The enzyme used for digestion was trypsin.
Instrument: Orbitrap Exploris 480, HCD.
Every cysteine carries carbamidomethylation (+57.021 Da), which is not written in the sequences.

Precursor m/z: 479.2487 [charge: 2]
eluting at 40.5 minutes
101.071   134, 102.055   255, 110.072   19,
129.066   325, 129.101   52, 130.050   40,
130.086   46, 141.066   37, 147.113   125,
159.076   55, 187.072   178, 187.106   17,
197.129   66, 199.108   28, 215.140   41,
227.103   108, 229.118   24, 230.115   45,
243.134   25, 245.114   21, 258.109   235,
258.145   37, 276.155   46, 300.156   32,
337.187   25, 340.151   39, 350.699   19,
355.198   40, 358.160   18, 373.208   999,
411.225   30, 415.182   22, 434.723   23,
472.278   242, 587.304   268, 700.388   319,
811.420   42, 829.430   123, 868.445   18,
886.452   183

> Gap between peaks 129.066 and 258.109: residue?
A residue mass of 129.043, that of glutamate (E), matches the observed gap of 129.043.

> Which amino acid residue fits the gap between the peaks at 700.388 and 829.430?
The spacing of 129.042 matches glutamate (E), whose residue mass is 129.043.

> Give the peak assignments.
y1 +K at 147.11, y2 +E at 276.16, y3 +P at 373.21, y4 +V at 472.28, y5 +D at 587.30, y6 +L at 700.39, y6 2+ at 350.70, y7 +E at 829.43, y8 +G at 886.45, b2 +AG at 129.07, b3 +E at 258.11, y1-H2O at 129.10, y1-NH3 at 130.09, y2-H2O at 258.15, y3-H2O at 355.20, y7-H2O at 811.42, y8-H2O at 868.45, y8-H2O 2+ at 434.72, a2 at 101.07, a3 at 230.12, int(GE-CO) at 159.08, int(GE) at 187.07, int(VP) at 197.13, int(PE-CO) at 199.11, int(EL-CO) at 215.14, int(PE) at 227.10, int(LD) at 229.12, int(EL) at 243.13, int(GEL) at 300.16, int(ELD-H2O) at 340.15, int(ELD) at 358.16, int(GELD) at 415.18, imm. E at 102.06

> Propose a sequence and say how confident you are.
AGELDVPEK
Certainty: 0.99

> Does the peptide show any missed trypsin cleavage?
Missed sites: 0.

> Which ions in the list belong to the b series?
b2 and b3.